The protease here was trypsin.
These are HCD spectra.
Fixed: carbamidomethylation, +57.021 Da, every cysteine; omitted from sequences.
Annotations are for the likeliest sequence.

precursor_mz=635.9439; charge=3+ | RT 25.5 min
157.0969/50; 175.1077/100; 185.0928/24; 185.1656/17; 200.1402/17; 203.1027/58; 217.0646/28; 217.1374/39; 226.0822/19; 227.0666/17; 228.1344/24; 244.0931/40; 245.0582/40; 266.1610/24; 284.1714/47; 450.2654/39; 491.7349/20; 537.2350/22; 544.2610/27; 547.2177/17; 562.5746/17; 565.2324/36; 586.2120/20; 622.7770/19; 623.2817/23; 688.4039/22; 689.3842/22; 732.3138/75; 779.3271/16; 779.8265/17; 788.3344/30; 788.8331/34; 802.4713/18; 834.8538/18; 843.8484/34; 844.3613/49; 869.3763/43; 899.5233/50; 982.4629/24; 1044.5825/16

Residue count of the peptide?
16 residues in total.

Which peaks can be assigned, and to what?
284.1714: y2 +HK, 544.2610: y4 +ME, 732.3138: y6 +GM, 869.3763: y7 +H, 982.4629: y8 +L, 491.7349: y8^2+, 622.7770: y10^2+ +FD, 788.3344: y13^2+ +DTD, 203.1027: b2 +TT, 266.1610: y2-H2O, 779.3271: y13-H2O^2+, 779.8265: y13-NH3^2+, 843.8484: y14-NH3^2+, 185.0928: b2-H2O, 175.1077: a2, 244.0931: int(QD), 623.2817: y10^2+ iso1, 788.8331: y13^2+ iso1

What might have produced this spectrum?
TTQDTDFDLHGMMEHK (very strong)

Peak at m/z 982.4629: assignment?
m/z 982.4629 is due to y8, that is, the last 8 residues (LHGMMEHK), charge 1+.

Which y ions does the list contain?
y2, y4, y6, y7, y8, y10 and y13.

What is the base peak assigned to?
The ion at m/z 175.1077 is a2, corresponding to the first 2 residues (TT), charge 1+, minus CO.

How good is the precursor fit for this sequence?
The deviation from the calculated m/z of 635.9417 is +3.4 ppm.